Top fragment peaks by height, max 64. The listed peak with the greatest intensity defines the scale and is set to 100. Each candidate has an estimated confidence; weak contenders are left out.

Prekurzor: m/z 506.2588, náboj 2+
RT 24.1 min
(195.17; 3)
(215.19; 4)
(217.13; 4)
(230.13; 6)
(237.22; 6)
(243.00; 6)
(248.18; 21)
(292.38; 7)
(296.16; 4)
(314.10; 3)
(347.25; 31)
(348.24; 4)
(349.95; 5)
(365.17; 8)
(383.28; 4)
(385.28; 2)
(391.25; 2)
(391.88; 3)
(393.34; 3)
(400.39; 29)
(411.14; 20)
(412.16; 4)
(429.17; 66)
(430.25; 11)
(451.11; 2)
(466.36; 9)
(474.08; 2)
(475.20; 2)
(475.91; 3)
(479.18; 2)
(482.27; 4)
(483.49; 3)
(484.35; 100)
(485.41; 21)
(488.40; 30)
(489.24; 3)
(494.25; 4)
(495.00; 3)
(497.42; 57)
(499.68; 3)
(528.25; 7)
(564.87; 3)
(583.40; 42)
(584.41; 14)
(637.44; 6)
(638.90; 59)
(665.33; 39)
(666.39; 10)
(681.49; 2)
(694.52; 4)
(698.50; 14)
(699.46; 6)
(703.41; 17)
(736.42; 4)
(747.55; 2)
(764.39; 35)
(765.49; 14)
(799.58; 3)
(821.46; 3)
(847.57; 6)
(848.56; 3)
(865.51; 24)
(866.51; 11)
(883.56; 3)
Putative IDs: {"(-17.03)-QTTDVHVTK": "99%"}
Calculated monoisotopic mass: 1010.5033 Da
Intensity explained: 72%
Cleavages seen: 7 of 8
Peak assignments:
* 195.17 = b2-H2O
* 230.13 = y2-H2O
* 248.18 = y2
* 296.16 = b3-H2O
* 314.10 = b3
* 347.25 = y3
* 400.39 = y7^2+
* 411.14 = b4-H2O
* 429.17 = b4
* 430.25 = b4 13C
* 466.36 = y4-H2O
* 484.35 = y4
* 485.41 = y4 13C
* 497.42 = p-H2O^2+
* 528.25 = b5
* 583.40 = y5
* 584.41 = y5 13C
* 665.33 = b6
* 666.39 = b6 13C
* 698.50 = y6
* 699.46 = y6 13C
* 736.42 = a7
* 764.39 = b7
* 765.49 = b7 13C
* 865.51 = b8
* 866.51 = b8 13C
* 883.56 = y8-NH3

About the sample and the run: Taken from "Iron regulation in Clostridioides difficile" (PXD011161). Taxon: Clostridioides difficile 050-P50-2011. Experimental condition: material: cells (cytoplasmic proteome); genotype: wild type; treatment: low iron; dose: 0.2 µM iron; time: exponential growth phase; medium: Clostridium difficile minimal medium (CDMM). The protease here was trypsin. Peptides were fragmented with CID and the spectra were recorded on LTQ Orbitrap Elite. The fragment scans are low resolution (about ±0.5 m/z).